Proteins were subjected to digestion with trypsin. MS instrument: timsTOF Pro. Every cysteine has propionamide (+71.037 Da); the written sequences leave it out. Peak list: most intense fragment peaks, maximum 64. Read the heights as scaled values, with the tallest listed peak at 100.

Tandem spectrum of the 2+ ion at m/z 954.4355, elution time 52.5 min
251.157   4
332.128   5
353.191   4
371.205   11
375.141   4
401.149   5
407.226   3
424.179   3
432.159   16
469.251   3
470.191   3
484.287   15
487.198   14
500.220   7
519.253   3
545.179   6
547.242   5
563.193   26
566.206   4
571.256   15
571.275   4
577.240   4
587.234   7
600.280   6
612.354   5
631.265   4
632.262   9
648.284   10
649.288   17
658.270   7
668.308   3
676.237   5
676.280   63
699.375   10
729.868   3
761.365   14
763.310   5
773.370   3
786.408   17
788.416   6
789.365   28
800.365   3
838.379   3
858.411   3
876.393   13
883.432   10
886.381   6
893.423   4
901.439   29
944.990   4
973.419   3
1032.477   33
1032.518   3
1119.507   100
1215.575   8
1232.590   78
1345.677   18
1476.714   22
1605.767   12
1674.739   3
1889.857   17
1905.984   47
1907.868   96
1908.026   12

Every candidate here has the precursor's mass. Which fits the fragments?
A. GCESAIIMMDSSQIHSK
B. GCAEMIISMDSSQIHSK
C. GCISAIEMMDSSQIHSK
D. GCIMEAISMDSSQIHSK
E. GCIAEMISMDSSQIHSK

Pick B, GCAEMIISMDSSQIHSK. b and y ion matches: 10 for A, 18 for B, 9 for C, 13 for D and 13 for E.

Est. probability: 99%
Peak identities: 332.13 -> internal AEM | 353.19 -> y3-18 | 371.21 -> y3 | 432.16 -> b4 | 484.29 -> y4 | 545.18 -> b5-18 | 563.19 -> b5 | 612.35 -> y5 | 648.28 -> a6 | 658.27 -> b6-18 | 676.28 -> b6 | 699.38 -> y6 | 729.87 -> y13-18(2+) | 761.37 -> a7 | 786.41 -> y7 | 789.37 -> b7 | 876.39 -> b8 | 883.43 -> y8-18 | 901.44 -> y8 | 1032.48 -> y9 | 1119.51 -> y10 | 1215.58 -> y11-17 | 1232.59 -> y11 | 1345.68 -> y12 | 1476.71 -> y13 | 1605.77 -> y14 | 1674.74 -> b15 | 1907.87 -> parent